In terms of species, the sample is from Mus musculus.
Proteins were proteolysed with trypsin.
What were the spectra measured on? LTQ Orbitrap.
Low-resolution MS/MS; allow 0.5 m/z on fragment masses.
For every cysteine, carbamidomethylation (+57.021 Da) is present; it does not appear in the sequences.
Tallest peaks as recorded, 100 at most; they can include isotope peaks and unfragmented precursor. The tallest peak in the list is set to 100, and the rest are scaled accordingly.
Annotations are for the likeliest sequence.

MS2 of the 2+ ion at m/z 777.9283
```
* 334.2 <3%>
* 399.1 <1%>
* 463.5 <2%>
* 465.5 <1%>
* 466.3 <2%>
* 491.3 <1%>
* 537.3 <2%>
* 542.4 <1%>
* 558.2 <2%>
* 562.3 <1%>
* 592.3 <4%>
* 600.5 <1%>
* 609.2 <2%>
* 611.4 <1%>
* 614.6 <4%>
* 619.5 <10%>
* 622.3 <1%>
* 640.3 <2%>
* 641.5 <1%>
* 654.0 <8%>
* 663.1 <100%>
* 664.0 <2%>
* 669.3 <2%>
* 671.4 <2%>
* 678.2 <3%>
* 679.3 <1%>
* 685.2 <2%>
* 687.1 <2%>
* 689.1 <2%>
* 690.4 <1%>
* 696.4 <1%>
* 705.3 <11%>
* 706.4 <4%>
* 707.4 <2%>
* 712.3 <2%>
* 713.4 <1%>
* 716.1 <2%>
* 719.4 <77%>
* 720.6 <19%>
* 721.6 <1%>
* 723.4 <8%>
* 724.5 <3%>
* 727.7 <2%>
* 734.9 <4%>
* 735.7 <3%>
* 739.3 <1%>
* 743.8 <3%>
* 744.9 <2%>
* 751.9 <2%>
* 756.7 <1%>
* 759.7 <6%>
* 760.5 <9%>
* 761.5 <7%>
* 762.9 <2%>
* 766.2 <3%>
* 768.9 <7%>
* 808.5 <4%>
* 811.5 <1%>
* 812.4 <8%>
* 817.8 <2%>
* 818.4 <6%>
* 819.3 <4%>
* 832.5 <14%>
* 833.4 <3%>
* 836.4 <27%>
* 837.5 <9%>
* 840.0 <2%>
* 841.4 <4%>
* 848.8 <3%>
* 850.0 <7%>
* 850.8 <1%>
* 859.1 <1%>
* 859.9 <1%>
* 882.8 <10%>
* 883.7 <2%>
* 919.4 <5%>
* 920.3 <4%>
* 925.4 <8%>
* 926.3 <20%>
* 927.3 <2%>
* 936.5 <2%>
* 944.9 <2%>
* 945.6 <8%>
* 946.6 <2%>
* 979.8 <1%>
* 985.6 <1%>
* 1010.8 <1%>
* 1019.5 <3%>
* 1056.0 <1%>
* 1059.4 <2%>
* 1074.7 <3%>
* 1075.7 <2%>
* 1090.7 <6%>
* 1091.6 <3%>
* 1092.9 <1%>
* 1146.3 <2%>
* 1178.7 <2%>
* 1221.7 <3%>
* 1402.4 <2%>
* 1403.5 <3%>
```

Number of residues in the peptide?
The peptide has 13 residues.

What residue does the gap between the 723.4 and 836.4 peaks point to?
The residue matching the gap of 113.0 is leucine or isoleucine (L/I), residue mass 113.1.

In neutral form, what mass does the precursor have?
1553.842 Da, calculated as (m/z − 1.00728) × 2.

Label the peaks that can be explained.
b3 at 334.2, b5-H2O at 592.3, b6-H2O at 705.3, b6-H2O M+1 at 706.4, y6 at 719.4, b6 at 723.4, b6 M+1 at 724.5, p-H2O++ at 768.9, a7 at 808.5, b7-H2O at 818.4, b7-H2O M+1 at 819.3, y7 at 832.5, y7 M+1 at 833.4, b7 at 836.4, b7 M+1 at 837.5, y8 at 945.6, y8 M+1 at 946.6, y9 at 1074.7, y9 M+1 at 1075.7, y10 at 1221.7

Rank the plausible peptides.
EGFFELIPQDLIK(+6.02), very high